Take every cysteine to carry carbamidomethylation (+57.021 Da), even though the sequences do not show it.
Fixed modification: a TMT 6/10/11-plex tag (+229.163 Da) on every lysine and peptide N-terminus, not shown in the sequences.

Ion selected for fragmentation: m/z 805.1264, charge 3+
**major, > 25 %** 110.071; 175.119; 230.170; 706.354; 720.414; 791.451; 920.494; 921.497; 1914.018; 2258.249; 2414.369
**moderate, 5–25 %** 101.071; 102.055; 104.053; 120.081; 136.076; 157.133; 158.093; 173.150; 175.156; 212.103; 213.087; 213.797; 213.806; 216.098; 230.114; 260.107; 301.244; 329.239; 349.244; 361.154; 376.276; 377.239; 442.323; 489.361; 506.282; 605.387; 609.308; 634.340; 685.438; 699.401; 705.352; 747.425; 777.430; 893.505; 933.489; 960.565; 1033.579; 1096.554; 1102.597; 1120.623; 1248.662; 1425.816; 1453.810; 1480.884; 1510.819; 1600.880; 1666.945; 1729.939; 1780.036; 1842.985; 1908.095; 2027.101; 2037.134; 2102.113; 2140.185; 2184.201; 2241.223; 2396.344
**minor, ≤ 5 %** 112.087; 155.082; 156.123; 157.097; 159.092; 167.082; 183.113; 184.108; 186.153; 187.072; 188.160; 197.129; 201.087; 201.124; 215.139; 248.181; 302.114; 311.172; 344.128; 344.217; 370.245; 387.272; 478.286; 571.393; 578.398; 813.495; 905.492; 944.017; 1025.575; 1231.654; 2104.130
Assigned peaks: 175.119 = y1 +R, 387.272 = y3 +LV, 571.393 = y5 +AL, 685.438 = y6 +N, 813.495 = y7 +Q, 960.565 = y8 +F, 1480.884 = y10 +YK, 1666.945 = y12 +GE, 1780.036 = y13 +L, 1908.095 = y14 +Q, 2037.134 = y15 +E, 377.239 = b1 +F, 506.282 = b2 +E, 634.340 = b3 +Q, 747.425 = b4 +L, 933.489 = b6 +GE, 1096.554 = b7 +Y, 1453.810 = b8 +K, 1600.880 = b9 +F, 1842.985 = b11 +QN, 1914.018 = b12 +A, 2027.101 = b13 +L, 2140.185 = b14 +L, 158.093 = y1-NH3, 370.245 = y3-NH3, 349.244 = a1, 478.286 = a2, 905.492 = a6, 1425.816 = a8, 101.071 = immonium Q, 102.055 = immonium E, 112.087 = immonium R-NH3, 120.081 = immonium F, 136.076 = immonium Y, 230.170 = tag ion
Possible identities: {"FEQLGEYKFQNALLVR": "high"}
Elemental formula: C107[13C]8H179N25[15N]2O29 | Calculated monoisotopic mass: 2412.3571 Da | Error: +0.1 ppm | Share of listed intensity explained: 38% | Protein match: Albumin (ALB, P02768) | Position in protein: 419-434 | Peptide ends: one end was not made by the enzyme | Order taken from the database: G5-E6

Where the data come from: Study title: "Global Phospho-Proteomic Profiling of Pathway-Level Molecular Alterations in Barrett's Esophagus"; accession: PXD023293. organism=Homo sapiens. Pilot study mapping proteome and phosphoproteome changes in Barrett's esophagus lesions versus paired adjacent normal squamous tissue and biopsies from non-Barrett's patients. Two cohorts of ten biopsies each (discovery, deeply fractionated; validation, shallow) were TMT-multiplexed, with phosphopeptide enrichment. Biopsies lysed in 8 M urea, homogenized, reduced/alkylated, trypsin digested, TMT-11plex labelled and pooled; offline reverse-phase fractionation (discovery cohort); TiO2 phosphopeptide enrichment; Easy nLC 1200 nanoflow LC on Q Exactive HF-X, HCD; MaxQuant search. Experimental condition: material: esophageal biopsy; multiplexed: Barrett's esophagus, paired adjacent normal and non-Barrett's control biopsies. Digestion was done with trypsin. Instrument = Q Exactive HF-X. Note that fragments of known charge are reported as if singly charged.